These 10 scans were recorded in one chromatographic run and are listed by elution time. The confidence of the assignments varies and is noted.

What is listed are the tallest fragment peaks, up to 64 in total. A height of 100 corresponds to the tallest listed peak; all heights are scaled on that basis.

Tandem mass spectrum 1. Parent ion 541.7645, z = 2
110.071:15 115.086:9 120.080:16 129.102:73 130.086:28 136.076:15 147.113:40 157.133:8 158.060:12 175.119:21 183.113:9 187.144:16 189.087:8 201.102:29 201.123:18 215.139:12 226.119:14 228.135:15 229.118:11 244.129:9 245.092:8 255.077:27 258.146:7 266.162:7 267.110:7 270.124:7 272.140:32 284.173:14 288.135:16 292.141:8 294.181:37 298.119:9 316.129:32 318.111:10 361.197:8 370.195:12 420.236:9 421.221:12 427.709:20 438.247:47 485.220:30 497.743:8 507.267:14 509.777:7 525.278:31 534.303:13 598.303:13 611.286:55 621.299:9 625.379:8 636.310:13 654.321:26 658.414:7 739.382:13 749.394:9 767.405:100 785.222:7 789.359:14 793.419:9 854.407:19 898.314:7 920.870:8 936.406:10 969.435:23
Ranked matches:
#1 LDDKGMEFK, almost certain
Theoretical neutral mass: 1081.5114 Da
Matched intensity: 36%
Cleavages seen: 6 of 8
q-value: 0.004
Source protein: DUF4348 domain-containing protein (Fjoh_2932, A5FFR7)
Peak identities: imm. F at 120.080, y1-H2O at 129.102, y1-NH3 at 130.086, y1 at 147.113, a2 at 201.123, b2 at 229.118, y2 at 294.181, internal-GME at 318.111, y6++ at 370.195, y7++ at 427.709, y8++ at 485.220, y5 at 611.286, y6 at 739.382, y7 at 854.407, b8 at 936.406, y8 at 969.435

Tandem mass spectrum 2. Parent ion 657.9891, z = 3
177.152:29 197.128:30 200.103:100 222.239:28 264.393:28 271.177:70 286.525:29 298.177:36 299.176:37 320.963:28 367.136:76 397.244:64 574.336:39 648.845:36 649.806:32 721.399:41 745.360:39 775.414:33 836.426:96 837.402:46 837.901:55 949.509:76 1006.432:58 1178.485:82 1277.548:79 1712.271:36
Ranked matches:
#1 AAGVPSIVVGDHNYGEGSSR, highly likely
Theoretical neutral mass: 1970.9446 Da
Matched intensity: 51%
Cleavages seen: 6 of 19
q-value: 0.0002
Source protein: Aconitate hydratase A (Fjoh_1952, A5FII8)
Peak identities: b3 at 200.103, a4 at 271.177, internal-PSI at 298.177, b4 at 299.176, internal-VPSI at 397.244, y14++ at 745.360, y16++ at 837.402, y16++ isotope at 837.901, y9 at 1006.432, y11 at 1178.485, y12 at 1277.548
Further peaks fit a co-eluting peptide: DNHIDFAGGITR (2+), giving b3 at 367.136, y6 at 574.336, y7 at 721.399, y8 at 836.426, y9 at 949.509

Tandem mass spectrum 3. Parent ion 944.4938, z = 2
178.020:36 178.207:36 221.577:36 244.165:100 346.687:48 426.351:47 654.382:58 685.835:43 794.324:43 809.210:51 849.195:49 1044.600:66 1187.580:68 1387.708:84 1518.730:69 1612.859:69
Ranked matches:
#1 KQIMSIETDSTPLEAPK, highly likely
Theoretical neutral mass: 1886.9659 Da
Matched intensity: 37%
Cleavages seen: 4 of 16
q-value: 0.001
Source protein: Tryptophan--tRNA ligase (Fjoh_0990, A5FLA4)
Peak identities: y2 at 244.165, y6 at 654.382, y13-NH3++ at 685.835, y11 at 1187.580, y14 at 1518.730

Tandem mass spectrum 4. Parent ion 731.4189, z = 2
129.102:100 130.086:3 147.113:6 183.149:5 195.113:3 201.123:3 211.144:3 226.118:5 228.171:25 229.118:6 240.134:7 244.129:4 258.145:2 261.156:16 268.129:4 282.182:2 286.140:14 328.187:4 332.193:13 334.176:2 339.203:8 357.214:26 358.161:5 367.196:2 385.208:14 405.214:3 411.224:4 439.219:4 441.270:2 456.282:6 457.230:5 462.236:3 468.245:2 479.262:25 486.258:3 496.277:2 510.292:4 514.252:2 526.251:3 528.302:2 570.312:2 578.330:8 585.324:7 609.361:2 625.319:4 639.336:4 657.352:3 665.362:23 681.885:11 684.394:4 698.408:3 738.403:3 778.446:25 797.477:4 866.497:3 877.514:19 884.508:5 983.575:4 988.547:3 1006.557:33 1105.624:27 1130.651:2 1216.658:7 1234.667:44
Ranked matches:
#1 VKEVEVLSVFANK, almost certain
Theoretical neutral mass: 1460.8239 Da
Matched intensity: 84%
Cleavages seen: 12 of 12
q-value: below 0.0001
Source protein: Phosphate acetyltransferase (Fjoh_3529, A5FE25)
Peak identities: y1-H2O at 129.102, y1-NH3 at 130.086, y1 at 147.113, internal-LS at 201.123, b2-NH3 at 211.144, b2 at 228.171, internal-EV at 229.118, internal-KE-H2O at 240.134, y2-NH3 at 244.129, internal-KE at 258.145, y2 at 261.156, internal-VEV at 328.187, y3 at 332.193, internal-SVF at 334.176, b3-H2O at 339.203, b3 at 357.214, internal-EVE at 358.161, internal-SVFA at 405.214, internal-VEVL at 441.270, b4 at 456.282, internal-EVEV at 457.230, y4-NH3 at 462.236, y4 at 479.262, internal-KEVE at 486.258, y5 at 578.330, b5 at 585.324, y6 at 665.362, y12++ at 681.885, b6 at 684.394, y7 at 778.446, b7 at 797.477, b8-H2O at 866.497, y8 at 877.514, b8 at 884.508, b9 at 983.575, y9-H2O at 988.547, y9 at 1006.557, y10 at 1105.624, b10 at 1130.651, y11-H2O at 1216.658, y11 at 1234.667

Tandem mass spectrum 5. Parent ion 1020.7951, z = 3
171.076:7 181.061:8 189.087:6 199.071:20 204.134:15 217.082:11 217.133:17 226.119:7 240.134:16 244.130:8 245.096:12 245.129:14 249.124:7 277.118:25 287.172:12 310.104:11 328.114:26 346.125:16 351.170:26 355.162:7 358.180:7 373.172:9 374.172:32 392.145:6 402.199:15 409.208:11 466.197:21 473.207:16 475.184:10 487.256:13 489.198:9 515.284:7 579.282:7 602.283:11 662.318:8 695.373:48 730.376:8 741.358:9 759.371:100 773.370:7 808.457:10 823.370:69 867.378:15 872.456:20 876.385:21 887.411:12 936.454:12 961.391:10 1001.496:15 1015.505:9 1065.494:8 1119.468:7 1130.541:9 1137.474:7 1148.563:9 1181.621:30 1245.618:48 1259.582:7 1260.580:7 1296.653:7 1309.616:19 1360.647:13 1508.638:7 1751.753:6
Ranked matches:
#1 ESEFEDKNGTLEEKDPFELPM[Oxidation]IDM[Oxidation]GK, highly likely
Theoretical neutral mass: 3059.3628 Da
Matched intensity: 68%
Cleavages seen: 12 of 25
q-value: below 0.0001
Source protein: Uncharacterized protein (Fjoh_2068, A5FI74)
Peak identities: a2 at 189.087, b2-H2O at 199.071, y2 at 204.134, b2 at 217.082, y3-CH4SO at 287.172, b3-H2O at 328.114, b3 at 346.125, y3 at 351.170, internal-EDK-H2O at 355.162, internal-LPM[Oxidation] at 358.180, internal-EDK at 373.172, internal-PFE at 374.172, internal-FED at 392.145, y4-CH4SO at 402.199, y4 at 466.197, internal-PM[Oxidation]ID at 473.207, b4-H2O at 475.184, internal-PFEL at 487.256, internal-DPFE at 489.198, y5-CH4SO at 515.284, y5 at 579.282, y6-CH4SO at 662.318, y7-CH4SO at 759.371, y7 at 823.370, b15-H2O++ at 867.378, y8-CH4SO at 872.456, b15++ at 876.385, y8 at 936.454, b8-H2O at 961.391, y9-CH4SO at 1001.496, y9 at 1065.494, b10-H2O at 1119.468, b10 at 1137.474, y10-CH4SO at 1148.563, y11-CH4SO at 1245.618, y11 at 1309.616, y12-CH4SO at 1360.647, b13 at 1508.638, b15 at 1751.753

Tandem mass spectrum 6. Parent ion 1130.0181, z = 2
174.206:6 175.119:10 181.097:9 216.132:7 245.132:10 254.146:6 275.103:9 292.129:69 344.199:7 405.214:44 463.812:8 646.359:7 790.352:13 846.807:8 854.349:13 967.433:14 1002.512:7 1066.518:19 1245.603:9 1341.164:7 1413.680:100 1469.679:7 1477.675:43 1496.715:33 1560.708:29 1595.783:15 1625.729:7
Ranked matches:
#1 YQLMVM[Oxidation]PANEVIC[Carbamidomethyl]SGM[Oxidation]IDR, more likely than not
#2 YQLM[Oxidation]VMPANEVIC[Carbamidomethyl]SGM[Oxidation]IDR, less likely
Too few site-determining ions to place the modification firmly.
Source protein: Acetate kinase (ackA, A5FE24)
Peak identities for the leading candidate: y1 at 175.119, internal-LM at 245.132, b2-NH3 at 275.103, b2 at 292.129, internal-LMV at 344.199, b3 at 405.214, y7-CH4SO at 790.352, y7 at 854.349, y8 at 967.433, y13-CH4SO at 1413.680, y13 at 1477.675, y14-CH4SO at 1560.708

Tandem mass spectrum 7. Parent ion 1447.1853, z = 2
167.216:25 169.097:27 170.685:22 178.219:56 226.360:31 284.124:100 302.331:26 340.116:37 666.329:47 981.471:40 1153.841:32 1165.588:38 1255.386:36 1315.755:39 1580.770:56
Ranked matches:
#1 FIPADYGYDSALTDAQAISDLSTTTEK, about even
Peak identities: internal-PAD at 284.124, y6 at 666.329, y9 at 981.471, y11 at 1165.588, y15 at 1580.770

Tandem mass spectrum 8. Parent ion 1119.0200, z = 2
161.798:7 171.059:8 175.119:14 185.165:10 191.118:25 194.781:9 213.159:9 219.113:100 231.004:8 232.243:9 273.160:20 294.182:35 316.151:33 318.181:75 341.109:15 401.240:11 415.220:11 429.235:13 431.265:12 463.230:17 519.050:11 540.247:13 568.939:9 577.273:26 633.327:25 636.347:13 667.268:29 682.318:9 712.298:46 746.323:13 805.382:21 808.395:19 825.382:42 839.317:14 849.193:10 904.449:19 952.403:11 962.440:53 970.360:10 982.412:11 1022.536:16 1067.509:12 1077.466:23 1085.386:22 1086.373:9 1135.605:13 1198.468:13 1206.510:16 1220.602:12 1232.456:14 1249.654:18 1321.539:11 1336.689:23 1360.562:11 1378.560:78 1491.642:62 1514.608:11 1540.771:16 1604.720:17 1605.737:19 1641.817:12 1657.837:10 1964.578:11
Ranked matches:
#1 FAVLSDILGDEDHLGDMDFK, almost certain
Theoretical neutral mass: 2236.0358 Da
Matched intensity: 57%
Cleavages seen: 14 of 19
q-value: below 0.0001
Source protein: Polyribonucleotide nucleotidyltransferase (pnp, A5FJZ1)
Peak identities: internal-VL-CO at 185.165, a2 at 191.118, internal-VL at 213.159, b2 at 219.113, y2 at 294.182, internal-LSD at 316.151, b3 at 318.181, internal-VLSD at 415.220, internal-LSDI at 429.235, b4 at 431.265, y4 at 540.247, b6 at 633.327, y6 at 712.298, y13++ at 746.323, y7 at 825.382, y8 at 962.440, y9 at 1077.466, y10 at 1206.510, y11 at 1321.539, y12 at 1378.560, y13 at 1491.642, y14 at 1604.720, y14 isotope at 1605.737

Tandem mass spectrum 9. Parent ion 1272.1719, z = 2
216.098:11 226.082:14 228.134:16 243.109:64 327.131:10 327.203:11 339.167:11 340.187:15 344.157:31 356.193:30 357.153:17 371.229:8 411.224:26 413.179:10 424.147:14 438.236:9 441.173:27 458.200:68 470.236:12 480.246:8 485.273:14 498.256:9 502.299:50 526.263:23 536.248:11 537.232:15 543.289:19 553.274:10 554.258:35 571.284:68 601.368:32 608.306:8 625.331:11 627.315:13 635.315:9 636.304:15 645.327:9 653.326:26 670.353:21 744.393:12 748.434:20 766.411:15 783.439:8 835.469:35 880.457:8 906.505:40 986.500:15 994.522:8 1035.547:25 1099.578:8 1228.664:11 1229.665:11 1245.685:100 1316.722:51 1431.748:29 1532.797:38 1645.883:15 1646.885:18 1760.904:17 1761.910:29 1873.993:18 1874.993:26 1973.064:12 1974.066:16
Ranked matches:
#1 TNQNIVLDLTDAPLEASFVNQIK, almost certain
Theoretical neutral mass: 2542.3279 Da
Matched intensity: 85%
Cleavages seen: 17 of 22
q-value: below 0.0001
Source protein: Peptidase S8 and S53, subtilisin, kexin, sedolisin (Fjoh_2389, A5FHB0)
Peak identities: b2 at 216.098, internal-NI at 228.134, internal-NQ at 243.109, b3-NH3 at 327.131, internal-NIV at 327.203, internal-PLE at 340.187, b3 at 344.157, internal-QNI at 356.193, internal-NQN at 357.153, y3-NH3 at 371.229, internal-APLE at 411.224, b4-NH3 at 441.173, b4 at 458.200, internal-NQNI at 470.236, y4-NH3 at 485.273, internal-PLEAS at 498.256, y4 at 502.299, a5 at 543.289, b5-H2O at 553.274, b5-NH3 at 554.258, b5 at 571.284, y5 at 601.368, internal-PLEASF at 645.327, b6-NH3 at 653.326, b6 at 670.353, y6 at 748.434, b7-NH3 at 766.411, b7 at 783.439, y7 at 835.469, b8-H2O at 880.457, y8 at 906.505, b9-NH3 at 994.522, y9 at 1035.547, y11-NH3 at 1228.664, y11-NH3 isotope at 1229.665, y11 at 1245.685, y12 at 1316.722, y13 at 1431.748, y14 at 1532.797, y15 at 1645.883, y15 isotope at 1646.885, y16 at 1760.904, y16 isotope at 1761.910, y17 at 1873.993, y17 isotope at 1874.993, y18 at 1973.064, y18 isotope at 1974.066

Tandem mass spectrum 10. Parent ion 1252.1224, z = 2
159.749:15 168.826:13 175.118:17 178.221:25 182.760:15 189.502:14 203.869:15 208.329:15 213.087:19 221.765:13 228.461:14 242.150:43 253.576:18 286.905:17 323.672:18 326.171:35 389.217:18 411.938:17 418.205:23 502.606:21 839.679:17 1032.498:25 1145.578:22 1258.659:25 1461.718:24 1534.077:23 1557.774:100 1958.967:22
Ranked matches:
#1 IQFTPDLMPSDILGSEILDENR, highly likely
Theoretical neutral mass: 2502.2312 Da
Matched intensity: 51%
Cleavages seen: 8 of 21
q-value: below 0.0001
Source protein: ATPase associated with various cellular activities, AAA_3 (Fjoh_1950, A5FII6)
Peak identities: y1 at 175.118, internal-PD at 213.087, b2 at 242.150, internal-PDL at 326.171, b3 at 389.217, y3 at 418.205, y9 at 1032.498, y10 at 1145.578, y11 at 1258.659, y14 at 1557.774

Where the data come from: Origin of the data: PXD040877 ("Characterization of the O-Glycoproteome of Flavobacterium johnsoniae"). Sample origin: Flavobacterium johnsoniae UW101. Sample conditions: strain: UW101; extract: SDS-PAGE gel bands, trypsin digest. Protease: trypsin. Measured on Orbitrap Fusion Lumos.